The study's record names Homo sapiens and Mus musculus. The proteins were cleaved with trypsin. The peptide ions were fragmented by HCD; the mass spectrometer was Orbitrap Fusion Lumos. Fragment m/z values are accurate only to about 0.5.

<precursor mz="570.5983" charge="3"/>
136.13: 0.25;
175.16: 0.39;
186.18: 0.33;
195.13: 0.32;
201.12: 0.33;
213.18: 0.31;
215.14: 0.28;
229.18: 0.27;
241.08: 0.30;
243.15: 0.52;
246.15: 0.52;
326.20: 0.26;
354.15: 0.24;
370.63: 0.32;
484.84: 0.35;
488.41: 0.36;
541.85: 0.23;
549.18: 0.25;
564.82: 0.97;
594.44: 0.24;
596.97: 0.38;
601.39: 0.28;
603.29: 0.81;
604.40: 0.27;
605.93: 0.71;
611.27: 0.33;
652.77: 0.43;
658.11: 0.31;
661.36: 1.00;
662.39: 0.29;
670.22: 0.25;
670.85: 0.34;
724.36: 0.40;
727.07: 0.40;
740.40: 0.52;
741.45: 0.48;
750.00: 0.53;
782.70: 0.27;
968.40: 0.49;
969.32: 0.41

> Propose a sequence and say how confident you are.
QELEEIC(nem)HDLEAR
How sure: 0.99

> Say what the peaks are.
precursor-18^3	564.82
y5	603.29
y9^2	605.93
y6	740.40
y2	246.15
y7	968.40
y11^2	727.07
y1	175.16
y4	488.41
y7^2	484.84
y6^2	370.63
b2-17	241.08
y2-17	229.18
y5 isotope	604.40
y10^2	670.22
b3-17	354.15

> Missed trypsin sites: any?
There are none.